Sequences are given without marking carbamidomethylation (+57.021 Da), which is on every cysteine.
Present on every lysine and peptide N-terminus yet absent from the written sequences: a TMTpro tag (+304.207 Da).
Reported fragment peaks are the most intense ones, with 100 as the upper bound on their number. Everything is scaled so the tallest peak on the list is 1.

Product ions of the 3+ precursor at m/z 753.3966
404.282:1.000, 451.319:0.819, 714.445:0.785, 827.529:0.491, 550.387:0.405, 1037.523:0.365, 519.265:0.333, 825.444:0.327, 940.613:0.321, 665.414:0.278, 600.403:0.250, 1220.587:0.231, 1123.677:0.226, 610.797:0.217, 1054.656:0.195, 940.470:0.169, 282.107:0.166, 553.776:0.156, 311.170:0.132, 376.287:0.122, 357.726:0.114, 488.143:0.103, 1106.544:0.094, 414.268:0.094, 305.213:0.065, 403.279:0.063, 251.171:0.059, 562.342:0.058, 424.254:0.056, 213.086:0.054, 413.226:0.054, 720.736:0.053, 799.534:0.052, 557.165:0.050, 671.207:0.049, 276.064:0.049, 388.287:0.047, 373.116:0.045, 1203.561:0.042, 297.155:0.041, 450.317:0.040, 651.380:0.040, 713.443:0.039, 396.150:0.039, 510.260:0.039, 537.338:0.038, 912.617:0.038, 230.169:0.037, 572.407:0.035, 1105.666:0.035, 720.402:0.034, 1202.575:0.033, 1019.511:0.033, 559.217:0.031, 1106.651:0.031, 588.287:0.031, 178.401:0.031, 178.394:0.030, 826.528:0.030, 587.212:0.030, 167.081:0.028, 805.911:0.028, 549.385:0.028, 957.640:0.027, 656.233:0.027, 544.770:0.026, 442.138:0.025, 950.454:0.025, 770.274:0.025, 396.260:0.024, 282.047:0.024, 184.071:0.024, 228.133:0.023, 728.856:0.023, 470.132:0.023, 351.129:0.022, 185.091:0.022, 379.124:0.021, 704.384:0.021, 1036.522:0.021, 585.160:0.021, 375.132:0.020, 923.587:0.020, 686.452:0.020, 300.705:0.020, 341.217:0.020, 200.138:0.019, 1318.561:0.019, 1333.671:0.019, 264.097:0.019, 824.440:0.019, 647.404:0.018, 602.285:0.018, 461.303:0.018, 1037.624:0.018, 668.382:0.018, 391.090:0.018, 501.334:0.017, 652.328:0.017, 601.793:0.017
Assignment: VPVNLLNS[Phospho]PDCDVK
Assignment confidence: 0.99
Formula: C83[13C]14H163N20[15N]4O32PS | Theoretical neutral mass: 2257.1675 Da | Matched intensity: 82% | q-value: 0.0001 | From protein: Dual specificity protein kinase TTK (TTK, P33981) | Residues: 274-287 | Measured neutral mass: 2257.168 Da | Order not shown by the fragments: none
Peak annotations: {"185.09": "internal PD-CO", "200.14": "internal NL-CO", "213.09": "internal PD", "228.13": "internal NL", "276.06": "internal DC", "282.05": "internal NS[Phospho]", "305.21": "cleaved tag", "311.17": "internal PVN", "341.22": "internal NLL", "373.12": "internal PDC", "375.13": "internal CDV", "376.29": "a1", "391.09": "internal DCD", "404.28": "b1", "413.23": "y4++", "424.25": "internal PVNL", "451.32": "y1", "488.14": "internal PDCD", "501.33": "b2", "510.26": "y6-H2O++", "519.27": "y6++", "537.34": "internal PVNLL", "550.39": "y2", "553.78": "y7-H3PO4++", "572.41": "a3", "587.21": "internal PDCDV", "600.40": "b3", "610.80": "y8-H3PO4++", "647.40": "y3-H2O", "651.38": "internal PVNLLN", "665.41": "y3", "686.45": "a4", "714.45": "b4", "720.74": "p-H3PO4+++", "799.53": "a5", "825.44": "y4", "827.53": "b5", "912.62": "a6", "923.59": "b6-NH3", "940.47": "y5", "940.61": "b6", "1019.51": "y6-H2O", "1037.52": "y6", "1037.62": "b7-NH3", "1054.66": "b7", "1106.54": "y7-H3PO4", "1123.68": "b8-H3PO4", "1220.59": "y8-H3PO4", "1318.56": "y8", "1333.67": "y9-H3PO4"}

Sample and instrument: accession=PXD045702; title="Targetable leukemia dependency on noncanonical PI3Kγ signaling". The sample under study is from Homo sapiens. The sample: extract: phosphopeptide enrichment (Fe-NTA). Proteins were subjected to digestion with trypsin. Mass spectrometer Orbitrap Fusion Lumos, fragmentation HCD.